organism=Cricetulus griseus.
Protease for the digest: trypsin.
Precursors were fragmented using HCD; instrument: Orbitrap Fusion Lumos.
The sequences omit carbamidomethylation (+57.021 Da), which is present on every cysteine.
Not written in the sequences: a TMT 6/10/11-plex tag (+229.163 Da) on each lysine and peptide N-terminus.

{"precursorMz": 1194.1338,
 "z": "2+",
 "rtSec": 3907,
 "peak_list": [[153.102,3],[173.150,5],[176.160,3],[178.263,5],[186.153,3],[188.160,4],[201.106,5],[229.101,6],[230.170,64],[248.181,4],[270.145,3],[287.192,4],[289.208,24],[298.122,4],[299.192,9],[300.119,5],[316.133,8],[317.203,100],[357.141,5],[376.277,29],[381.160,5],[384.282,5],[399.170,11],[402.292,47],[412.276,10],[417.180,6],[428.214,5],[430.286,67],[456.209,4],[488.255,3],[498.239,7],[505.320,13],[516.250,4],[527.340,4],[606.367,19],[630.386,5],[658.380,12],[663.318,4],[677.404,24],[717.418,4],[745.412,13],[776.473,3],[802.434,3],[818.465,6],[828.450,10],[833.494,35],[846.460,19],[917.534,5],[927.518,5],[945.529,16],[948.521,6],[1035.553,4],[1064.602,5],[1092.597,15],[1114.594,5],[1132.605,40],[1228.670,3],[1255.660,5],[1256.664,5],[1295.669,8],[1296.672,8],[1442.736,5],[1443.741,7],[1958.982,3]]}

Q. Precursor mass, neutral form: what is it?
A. Subtract 1.00728 from the m/z and multiply the result by 2: 2386.253 Da.

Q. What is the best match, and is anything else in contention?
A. SIPMSTVFYPSDGVATEK [very high]

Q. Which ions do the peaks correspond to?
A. 201.106 = internal PM-CO, 229.101 = internal PM, 230.170 = intact tag, 289.208 = a1, 298.122 = internal PMS-H2O, 300.119 = internal PSD, 316.133 = internal PMS, 317.203 = b1, 357.141 = internal PSDG, 376.277 = y1, 402.292 = a2, 412.276 = b2-H2O, 417.180 = internal PMST, 430.286 = b2, 456.209 = internal PSDGV, 505.320 = y2, 516.250 = internal PMSTV, 527.340 = b3, 606.367 = y3, 630.386 = a4, 658.380 = b4, 663.318 = internal PMSTVF, 677.404 = y4, 717.418 = a5, 745.412 = b5, 776.473 = y5, 818.465 = a6, 828.450 = b6-H2O, 833.494 = y6, 846.460 = b6, 917.534 = a7, 927.518 = b7-H2O, 945.529 = b7, 948.521 = y7, 1035.553 = y8, 1064.602 = a8, 1092.597 = b8, 1114.594 = y9-H2O, 1132.605 = y9, 1255.660 = b9, 1256.664 = b9 isotope, 1295.669 = y10, 1296.672 = y10 isotope, 1442.736 = y11, 1443.741 = y11 isotope

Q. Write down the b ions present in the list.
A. b1, b2, b3, b4, b5, b6, b7, b8 and b9.

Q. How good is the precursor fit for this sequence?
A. Computed m/z 1194.1321, giving +1.4 ppm error.